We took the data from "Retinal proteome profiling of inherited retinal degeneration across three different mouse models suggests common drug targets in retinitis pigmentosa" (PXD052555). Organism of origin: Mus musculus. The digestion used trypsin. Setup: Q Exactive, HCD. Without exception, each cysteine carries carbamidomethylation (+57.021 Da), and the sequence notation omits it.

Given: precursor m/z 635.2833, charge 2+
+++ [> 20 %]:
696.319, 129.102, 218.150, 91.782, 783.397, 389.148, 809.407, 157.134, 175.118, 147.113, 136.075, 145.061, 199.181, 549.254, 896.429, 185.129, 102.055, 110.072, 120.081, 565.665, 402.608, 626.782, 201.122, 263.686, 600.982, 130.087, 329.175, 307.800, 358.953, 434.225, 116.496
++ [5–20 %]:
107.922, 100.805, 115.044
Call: GSNDSIFDSEAK (prob. 99%)
PTMs: none; Molecular formula: C52H80N14O23; Monoisotopic mass: 1268.5521 Da; Matched intensity: 43%; Bond coverage: 7 of 11; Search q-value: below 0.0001; Protein: Cytoplasmic phosphatidylinositol transfer protein 1 (Pitpnc1, Q8K4R4); Position in protein: 118-129; Taxon: Mus musculus; Residues the ladder does not order: G1-S2, N3-S5, S9-E10
Assignments:
Imm-E	102.055
Imm-F	120.081
y1-H2O	129.102
y1-NH3	130.087
b2	145.061
y1	147.113
y2-NH3	201.122
y2	218.150
y4	434.225
y5	549.254
y6	696.319
y7	809.407